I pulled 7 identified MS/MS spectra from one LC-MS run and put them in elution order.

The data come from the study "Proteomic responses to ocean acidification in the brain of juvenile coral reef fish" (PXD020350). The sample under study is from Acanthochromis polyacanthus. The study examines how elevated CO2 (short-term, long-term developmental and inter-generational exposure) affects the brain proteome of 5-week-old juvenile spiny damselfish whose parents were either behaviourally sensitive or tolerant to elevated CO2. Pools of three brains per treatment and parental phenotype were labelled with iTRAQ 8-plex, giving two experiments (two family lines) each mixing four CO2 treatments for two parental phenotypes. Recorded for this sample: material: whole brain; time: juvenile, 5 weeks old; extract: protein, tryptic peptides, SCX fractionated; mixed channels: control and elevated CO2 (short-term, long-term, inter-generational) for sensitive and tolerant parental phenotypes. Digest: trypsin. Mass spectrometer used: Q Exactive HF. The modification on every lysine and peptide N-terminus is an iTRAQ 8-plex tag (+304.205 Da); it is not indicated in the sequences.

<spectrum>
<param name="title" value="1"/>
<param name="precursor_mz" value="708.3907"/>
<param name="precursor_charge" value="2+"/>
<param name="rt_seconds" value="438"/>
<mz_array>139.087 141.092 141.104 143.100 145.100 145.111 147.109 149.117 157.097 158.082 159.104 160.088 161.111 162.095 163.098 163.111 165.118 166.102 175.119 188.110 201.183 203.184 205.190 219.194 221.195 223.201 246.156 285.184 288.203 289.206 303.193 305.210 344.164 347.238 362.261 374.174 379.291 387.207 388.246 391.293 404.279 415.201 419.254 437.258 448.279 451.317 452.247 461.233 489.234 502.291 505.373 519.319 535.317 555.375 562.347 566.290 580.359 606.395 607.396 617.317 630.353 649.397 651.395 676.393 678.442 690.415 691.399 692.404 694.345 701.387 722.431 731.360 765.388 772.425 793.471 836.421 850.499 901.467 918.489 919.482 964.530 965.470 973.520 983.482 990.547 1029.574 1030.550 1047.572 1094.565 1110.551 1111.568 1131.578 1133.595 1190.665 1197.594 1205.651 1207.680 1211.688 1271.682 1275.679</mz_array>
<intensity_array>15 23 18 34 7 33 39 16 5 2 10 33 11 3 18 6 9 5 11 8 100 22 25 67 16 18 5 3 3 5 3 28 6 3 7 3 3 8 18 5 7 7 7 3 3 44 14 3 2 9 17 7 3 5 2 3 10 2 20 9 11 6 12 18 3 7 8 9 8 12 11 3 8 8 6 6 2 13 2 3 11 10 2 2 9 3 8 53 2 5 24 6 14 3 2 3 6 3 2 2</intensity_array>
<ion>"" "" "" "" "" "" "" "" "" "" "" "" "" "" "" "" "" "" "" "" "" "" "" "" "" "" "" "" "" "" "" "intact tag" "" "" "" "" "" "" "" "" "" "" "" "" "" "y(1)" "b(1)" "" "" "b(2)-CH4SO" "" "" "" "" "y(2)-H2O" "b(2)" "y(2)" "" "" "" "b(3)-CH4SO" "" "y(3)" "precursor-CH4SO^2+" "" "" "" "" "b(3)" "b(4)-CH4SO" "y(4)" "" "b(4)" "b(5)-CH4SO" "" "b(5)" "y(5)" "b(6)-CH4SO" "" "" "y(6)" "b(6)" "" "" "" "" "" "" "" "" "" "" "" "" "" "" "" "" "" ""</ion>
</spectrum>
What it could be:
1. M[+15.9949]NQAAEK [90%]
Calculated monoisotopic mass: 1414.7700 Da; Mass error: -2.2 ppm

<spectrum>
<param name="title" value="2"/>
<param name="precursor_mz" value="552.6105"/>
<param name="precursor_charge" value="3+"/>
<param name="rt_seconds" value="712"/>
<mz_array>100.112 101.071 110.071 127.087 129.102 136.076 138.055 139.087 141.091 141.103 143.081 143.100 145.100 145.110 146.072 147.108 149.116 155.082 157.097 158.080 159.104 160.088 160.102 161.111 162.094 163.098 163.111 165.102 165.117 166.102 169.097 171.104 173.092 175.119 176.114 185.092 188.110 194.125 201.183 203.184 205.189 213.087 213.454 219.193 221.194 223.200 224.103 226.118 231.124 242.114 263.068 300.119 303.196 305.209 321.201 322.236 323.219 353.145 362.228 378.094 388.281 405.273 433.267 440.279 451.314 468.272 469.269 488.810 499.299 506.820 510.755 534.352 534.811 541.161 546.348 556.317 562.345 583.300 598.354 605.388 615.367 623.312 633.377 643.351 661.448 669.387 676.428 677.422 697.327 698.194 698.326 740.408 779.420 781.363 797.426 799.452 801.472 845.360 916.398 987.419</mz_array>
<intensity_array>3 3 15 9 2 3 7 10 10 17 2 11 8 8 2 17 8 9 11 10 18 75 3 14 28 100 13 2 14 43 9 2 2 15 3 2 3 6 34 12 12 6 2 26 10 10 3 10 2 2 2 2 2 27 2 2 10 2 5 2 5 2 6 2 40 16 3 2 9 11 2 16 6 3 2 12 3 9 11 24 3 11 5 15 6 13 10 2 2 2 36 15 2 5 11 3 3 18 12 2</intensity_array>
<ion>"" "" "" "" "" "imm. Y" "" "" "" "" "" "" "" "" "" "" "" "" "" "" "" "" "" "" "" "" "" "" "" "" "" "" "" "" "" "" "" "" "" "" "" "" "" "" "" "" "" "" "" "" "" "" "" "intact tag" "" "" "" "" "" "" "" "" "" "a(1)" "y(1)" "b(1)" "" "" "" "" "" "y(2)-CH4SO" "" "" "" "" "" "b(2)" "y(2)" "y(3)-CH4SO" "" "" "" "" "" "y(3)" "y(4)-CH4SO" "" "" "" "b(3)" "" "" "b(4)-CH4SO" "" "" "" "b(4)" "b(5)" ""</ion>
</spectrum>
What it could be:
1. YDDM[+15.9949]AAAM[+15.9949]K [90%]
Calculated monoisotopic mass: 1654.8156 Da; Mass error: -3.6 ppm

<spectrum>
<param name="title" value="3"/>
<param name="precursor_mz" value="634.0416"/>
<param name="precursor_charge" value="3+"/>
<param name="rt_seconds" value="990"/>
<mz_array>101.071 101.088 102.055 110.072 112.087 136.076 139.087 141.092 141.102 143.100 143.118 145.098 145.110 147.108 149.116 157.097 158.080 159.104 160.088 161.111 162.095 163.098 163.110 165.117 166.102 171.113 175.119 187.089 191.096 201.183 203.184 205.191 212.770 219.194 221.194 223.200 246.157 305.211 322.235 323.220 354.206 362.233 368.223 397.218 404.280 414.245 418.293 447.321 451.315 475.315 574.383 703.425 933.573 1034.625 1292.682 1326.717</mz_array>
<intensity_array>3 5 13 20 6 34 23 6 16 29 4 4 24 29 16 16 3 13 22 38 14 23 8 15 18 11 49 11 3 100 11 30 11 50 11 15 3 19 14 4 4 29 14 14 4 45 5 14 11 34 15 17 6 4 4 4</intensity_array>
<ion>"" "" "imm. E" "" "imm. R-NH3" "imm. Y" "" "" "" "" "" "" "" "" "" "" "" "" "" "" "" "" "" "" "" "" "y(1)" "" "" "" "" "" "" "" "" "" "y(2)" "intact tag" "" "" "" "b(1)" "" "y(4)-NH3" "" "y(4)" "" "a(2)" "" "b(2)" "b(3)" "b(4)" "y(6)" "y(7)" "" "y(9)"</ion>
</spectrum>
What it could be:
1. GIVEYTSKPAAR [99%]
Calculated monoisotopic mass: 1899.1039 Da; Mass error: -0.5 ppm

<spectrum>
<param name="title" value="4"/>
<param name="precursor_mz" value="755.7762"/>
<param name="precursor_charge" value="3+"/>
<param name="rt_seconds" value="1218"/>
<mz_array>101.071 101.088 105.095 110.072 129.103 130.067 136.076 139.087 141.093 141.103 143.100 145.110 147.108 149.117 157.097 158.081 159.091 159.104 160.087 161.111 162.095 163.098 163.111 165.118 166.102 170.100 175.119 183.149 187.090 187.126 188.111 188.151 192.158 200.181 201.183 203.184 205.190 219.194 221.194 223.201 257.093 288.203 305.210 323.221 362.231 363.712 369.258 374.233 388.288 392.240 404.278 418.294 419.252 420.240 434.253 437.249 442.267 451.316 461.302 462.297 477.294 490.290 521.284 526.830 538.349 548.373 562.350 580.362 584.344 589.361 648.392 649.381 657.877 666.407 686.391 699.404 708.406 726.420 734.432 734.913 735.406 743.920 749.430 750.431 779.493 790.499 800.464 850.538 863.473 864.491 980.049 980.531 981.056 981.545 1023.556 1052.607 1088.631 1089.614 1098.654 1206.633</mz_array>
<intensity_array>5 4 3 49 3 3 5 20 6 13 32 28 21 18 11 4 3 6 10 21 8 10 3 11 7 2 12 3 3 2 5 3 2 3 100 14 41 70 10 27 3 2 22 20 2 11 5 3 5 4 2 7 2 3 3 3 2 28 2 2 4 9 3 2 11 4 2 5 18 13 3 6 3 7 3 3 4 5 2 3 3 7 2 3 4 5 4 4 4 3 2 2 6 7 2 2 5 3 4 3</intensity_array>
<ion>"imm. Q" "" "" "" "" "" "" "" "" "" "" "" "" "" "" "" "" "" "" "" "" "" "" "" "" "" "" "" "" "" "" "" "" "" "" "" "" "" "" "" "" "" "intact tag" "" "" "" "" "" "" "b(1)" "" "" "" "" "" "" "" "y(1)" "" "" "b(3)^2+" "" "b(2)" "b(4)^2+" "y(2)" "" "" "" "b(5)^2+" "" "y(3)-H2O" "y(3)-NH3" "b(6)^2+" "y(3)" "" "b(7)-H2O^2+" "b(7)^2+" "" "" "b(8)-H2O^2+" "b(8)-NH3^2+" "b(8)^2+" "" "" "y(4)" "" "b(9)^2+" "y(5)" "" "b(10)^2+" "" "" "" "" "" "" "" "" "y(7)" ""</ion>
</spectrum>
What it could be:
1. SEKVDFTAIQSK [90%]
Calculated monoisotopic mass: 2264.3144 Da; Mass error: -3.4 ppm

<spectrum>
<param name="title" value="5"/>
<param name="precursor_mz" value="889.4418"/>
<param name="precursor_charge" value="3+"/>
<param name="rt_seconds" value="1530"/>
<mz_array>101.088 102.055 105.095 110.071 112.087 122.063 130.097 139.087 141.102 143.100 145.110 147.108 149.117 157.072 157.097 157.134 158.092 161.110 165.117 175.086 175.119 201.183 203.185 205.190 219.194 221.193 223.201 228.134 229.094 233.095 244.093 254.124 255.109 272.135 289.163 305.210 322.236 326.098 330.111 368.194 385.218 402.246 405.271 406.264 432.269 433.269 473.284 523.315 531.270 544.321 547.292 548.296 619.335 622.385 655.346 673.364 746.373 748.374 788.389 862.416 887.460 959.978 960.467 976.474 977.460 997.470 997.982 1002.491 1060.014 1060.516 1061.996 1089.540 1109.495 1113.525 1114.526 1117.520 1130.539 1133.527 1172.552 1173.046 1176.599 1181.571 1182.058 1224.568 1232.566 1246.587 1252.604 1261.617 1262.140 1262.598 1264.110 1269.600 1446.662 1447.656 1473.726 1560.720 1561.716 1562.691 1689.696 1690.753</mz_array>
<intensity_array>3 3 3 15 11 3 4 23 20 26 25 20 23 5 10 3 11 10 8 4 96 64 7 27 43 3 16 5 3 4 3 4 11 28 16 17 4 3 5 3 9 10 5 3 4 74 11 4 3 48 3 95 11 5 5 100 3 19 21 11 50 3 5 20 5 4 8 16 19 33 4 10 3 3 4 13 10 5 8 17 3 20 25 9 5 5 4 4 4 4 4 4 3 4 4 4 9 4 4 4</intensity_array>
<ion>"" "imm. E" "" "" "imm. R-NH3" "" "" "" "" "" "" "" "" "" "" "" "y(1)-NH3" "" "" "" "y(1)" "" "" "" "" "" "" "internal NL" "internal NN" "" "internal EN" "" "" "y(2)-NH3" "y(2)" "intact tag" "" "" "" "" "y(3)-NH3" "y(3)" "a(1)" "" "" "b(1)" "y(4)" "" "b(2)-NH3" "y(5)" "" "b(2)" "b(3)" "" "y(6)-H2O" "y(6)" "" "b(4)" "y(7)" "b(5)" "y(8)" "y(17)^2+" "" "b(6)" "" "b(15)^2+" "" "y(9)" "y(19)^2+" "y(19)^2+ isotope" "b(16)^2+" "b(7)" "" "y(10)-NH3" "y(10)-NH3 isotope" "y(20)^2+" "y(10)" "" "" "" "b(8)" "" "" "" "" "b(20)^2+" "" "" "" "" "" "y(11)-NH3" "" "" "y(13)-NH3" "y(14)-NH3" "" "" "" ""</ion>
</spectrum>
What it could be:
1. QDAENNLSGFRQDVDEAALNR [99%]
Calculated monoisotopic mass: 2665.2999 Da; Mass error: +1.4 ppm

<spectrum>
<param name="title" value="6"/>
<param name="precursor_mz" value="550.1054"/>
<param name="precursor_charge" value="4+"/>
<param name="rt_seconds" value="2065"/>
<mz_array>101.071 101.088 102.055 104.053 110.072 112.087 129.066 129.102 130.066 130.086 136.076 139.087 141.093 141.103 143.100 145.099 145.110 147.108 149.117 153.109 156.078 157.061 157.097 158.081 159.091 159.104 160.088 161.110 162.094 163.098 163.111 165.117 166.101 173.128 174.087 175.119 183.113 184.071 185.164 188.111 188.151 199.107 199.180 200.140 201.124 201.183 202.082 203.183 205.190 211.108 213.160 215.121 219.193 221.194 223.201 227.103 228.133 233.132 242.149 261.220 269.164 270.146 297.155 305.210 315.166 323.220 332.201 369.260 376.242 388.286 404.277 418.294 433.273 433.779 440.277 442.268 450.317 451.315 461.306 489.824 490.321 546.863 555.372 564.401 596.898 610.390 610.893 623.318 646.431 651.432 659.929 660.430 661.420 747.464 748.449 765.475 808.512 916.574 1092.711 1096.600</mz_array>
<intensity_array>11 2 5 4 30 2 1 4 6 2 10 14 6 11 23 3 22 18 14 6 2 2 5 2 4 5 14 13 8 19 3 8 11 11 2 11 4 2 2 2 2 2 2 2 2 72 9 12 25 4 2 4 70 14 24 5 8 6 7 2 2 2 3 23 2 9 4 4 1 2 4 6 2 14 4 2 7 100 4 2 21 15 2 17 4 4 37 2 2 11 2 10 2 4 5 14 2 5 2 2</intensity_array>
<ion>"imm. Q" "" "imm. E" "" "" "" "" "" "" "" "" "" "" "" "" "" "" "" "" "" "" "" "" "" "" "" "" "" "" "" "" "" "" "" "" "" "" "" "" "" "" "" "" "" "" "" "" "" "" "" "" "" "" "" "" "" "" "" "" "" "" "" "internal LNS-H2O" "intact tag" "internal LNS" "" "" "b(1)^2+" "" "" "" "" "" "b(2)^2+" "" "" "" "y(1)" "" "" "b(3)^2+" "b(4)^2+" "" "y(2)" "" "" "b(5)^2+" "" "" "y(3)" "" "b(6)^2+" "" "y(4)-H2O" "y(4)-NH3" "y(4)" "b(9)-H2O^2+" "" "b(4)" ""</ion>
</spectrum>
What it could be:
1. KELLQVLNSLK [99%]
Calculated monoisotopic mass: 2196.3974 Da; Mass error: -2.2 ppm

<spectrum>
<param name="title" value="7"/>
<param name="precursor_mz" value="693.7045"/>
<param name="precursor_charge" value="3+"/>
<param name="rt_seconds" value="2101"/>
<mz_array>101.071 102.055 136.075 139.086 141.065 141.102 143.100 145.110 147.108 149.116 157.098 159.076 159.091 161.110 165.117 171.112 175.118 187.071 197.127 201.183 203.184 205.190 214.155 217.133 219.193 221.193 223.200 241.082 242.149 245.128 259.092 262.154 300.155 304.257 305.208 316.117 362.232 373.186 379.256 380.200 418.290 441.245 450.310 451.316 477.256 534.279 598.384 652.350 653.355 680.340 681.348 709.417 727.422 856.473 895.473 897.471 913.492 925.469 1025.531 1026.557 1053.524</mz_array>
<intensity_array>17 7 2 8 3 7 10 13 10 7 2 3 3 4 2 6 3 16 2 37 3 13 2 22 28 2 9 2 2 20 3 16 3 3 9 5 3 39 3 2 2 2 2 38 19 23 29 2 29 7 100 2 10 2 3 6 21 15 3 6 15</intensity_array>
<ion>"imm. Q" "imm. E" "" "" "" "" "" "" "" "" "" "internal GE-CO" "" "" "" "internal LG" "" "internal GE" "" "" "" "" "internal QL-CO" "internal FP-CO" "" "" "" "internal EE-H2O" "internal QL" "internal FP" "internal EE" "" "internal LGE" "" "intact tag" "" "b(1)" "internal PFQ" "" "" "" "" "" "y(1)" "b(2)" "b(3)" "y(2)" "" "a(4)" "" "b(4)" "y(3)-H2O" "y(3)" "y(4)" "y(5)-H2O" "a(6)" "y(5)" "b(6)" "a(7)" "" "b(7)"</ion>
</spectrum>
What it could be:
1. GDGFPFQLGEEFK [99%]
Calculated monoisotopic mass: 2078.0934 Da; Mass error: -0.8 ppm